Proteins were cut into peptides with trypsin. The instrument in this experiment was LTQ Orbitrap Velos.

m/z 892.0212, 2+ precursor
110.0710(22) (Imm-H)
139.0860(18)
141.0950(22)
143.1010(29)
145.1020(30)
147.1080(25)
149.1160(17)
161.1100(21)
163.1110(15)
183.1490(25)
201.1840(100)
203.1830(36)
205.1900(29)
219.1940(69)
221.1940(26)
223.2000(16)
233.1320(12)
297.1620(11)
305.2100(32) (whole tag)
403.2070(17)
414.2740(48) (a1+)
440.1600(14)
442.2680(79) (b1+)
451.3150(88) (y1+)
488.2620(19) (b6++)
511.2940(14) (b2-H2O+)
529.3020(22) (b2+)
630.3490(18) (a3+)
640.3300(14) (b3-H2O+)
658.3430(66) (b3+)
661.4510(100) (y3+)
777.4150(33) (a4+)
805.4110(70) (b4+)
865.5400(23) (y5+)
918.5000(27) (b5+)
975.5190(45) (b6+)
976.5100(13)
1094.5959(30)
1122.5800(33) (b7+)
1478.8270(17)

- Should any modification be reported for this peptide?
  Yes. What should be reported: an iTRAQ 8-plex tag on the N-terminus and an iTRAQ 8-plex tag on K10.

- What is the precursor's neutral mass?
  Neutral mass = 2 × (m/z − 1.00728) = 1782.028 Da.

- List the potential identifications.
  - (+304.21)-HSEFIGFPIK(+304.21) (very strong, 99%)